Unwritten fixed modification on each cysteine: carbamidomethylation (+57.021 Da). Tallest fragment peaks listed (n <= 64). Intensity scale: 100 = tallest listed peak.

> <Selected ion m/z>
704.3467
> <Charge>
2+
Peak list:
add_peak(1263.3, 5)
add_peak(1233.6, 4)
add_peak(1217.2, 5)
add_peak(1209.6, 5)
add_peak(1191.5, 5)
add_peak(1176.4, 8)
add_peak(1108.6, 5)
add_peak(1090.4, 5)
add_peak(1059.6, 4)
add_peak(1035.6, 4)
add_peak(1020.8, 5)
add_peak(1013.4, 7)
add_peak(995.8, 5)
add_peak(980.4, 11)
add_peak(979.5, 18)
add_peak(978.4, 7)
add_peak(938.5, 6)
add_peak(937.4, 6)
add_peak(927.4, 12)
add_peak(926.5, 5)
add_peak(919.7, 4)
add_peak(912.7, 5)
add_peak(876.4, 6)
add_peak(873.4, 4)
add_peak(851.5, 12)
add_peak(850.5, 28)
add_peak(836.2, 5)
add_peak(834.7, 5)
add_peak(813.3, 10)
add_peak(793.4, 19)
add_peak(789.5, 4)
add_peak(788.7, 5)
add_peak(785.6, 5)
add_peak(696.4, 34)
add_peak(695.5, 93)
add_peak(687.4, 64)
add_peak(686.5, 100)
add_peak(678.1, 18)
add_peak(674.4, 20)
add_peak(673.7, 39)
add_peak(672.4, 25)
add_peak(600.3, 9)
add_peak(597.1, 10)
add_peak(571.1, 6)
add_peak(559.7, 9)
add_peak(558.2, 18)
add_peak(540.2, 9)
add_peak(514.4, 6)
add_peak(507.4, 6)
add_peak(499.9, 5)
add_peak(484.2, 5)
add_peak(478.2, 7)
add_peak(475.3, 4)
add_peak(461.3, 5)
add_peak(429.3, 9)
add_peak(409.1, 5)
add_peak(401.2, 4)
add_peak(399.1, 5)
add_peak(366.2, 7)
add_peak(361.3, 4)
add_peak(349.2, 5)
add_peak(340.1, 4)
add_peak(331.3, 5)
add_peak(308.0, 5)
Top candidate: (ac)-RTEEGPTLSYGR [likely]
Interpreted peaks:
a3	401.2
b3	429.3
b4-18	540.2
b4	558.2
b5-18	597.1
precursor-18^2+	695.5
y7	793.4
b7	813.3
y8	850.5
y8 isotope	851.5
b8	926.5
y9	979.5
y9 isotope	980.4
b9	1013.4
y10	1108.6
b10	1176.4
y11-18	1191.5
y11	1209.6
b11	1233.6

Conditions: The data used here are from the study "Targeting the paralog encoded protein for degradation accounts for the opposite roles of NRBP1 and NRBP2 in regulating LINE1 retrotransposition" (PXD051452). Organism(s): Homo sapiens. Conditions of this sample: strain: MCF-7; material: cells; extract: immunoprecipitate, in-gel trypsin digest. Proteins were digested with trypsin. MS2 resolution: low (0.5 m/z tolerance).